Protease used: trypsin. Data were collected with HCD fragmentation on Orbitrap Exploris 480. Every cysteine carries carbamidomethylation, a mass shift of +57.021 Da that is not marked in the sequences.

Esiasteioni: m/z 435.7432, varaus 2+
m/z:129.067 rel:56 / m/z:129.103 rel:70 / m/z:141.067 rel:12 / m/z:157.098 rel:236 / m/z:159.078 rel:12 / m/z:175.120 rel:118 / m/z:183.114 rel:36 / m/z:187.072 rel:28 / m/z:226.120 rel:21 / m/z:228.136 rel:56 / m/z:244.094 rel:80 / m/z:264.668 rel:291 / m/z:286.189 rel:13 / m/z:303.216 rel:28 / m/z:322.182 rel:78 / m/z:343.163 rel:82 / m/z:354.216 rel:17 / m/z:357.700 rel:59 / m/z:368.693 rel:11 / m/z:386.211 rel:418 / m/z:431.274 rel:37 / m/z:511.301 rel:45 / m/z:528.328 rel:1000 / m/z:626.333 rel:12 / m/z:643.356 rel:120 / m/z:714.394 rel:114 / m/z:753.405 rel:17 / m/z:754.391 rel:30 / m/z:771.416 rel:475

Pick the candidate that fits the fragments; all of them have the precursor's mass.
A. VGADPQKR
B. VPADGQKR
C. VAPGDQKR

Answer: A

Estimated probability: 99%
Ion assignments: internal-GA 129.07, a2 129.10, b2 157.10, internal-AD-CO 159.08, y1 175.12, internal-AD 187.07, internal-PQ 226.12, b3 228.14, internal-GAD 244.09, y4++ 264.67, y2-NH3 286.19, y2 303.22, y5++ 322.18, b4 343.16, internal-PQK 354.22, y6++ 357.70, y7++ 386.21, y3 431.27, y4-NH3 511.30, y4 528.33, y5-NH3 626.33, y5 643.36, y6 714.39, y7-H2O 753.41, y7-NH3 754.39, y7 771.42